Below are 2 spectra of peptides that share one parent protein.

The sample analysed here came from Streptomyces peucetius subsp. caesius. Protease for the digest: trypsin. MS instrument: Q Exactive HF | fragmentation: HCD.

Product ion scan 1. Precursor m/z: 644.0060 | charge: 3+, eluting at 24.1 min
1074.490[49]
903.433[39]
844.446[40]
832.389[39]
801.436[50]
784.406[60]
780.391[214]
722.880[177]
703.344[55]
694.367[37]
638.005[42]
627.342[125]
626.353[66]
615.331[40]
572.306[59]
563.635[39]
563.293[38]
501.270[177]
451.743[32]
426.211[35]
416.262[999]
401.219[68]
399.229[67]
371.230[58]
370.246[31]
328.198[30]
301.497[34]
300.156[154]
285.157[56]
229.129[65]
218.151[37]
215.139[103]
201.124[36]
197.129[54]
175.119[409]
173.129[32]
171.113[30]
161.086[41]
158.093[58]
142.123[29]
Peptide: ELKDGGTVEVTPTSAGGRR [high]
What each peak is: 175.119 y1+, 801.436 y8+, 401.219 y8++, 451.743 y9++, 501.270 y10++, 615.331 y12++, 694.367 y14++, 722.880 y15++, 780.391 y16++, 844.446 y17++, 563.293 y17+++, 371.230 b3+, 158.093 y1-NH3+, 784.406 y8-NH3+, 215.139 a2+, 638.005 p-H2O+++, 173.129 int. TV-CO, 201.124 int. TV, 300.156 int. TPT
Another precursor seems to contribute: LTGNAEMAPADAK (2+), giving 218.151 y2+, 572.306 y6+, 703.344 y7+, 832.389 y8+, 1074.490 y11+

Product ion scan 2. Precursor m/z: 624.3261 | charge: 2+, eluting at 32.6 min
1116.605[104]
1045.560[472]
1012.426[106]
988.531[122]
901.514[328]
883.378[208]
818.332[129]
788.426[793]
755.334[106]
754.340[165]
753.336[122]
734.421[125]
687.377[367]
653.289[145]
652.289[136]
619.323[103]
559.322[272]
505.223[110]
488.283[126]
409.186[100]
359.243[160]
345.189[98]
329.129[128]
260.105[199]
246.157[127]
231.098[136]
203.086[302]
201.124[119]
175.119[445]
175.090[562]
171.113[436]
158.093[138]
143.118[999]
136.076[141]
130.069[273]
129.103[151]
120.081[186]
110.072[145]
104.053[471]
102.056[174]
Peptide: MAGSLTQAEIAR [high]
What each peak is: 175.119 y1+, 246.157 y2+, 359.243 y3+, 488.283 y4+, 559.322 y5+, 687.377 y6+, 788.426 y7+, 901.514 y8+, 988.531 y9+, 1045.560 y10+, 1116.605 y11+, 203.086 b2+, 260.105 b3+, 158.093 y1-NH3+, 329.129 b4-H2O+, 175.090 a2+, 201.124 int. SL, 102.056 immonium E, 104.053 immonium M

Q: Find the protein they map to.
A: ROK family transcriptional regulator (OGH68_29055, A0ABY6IDM1).

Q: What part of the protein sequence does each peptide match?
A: MAGSLTQAEIAR (24-35), ELKDGGTVEVTPTSAGGRR (50-68).

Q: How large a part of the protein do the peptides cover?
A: 31 of 402 residues (8%).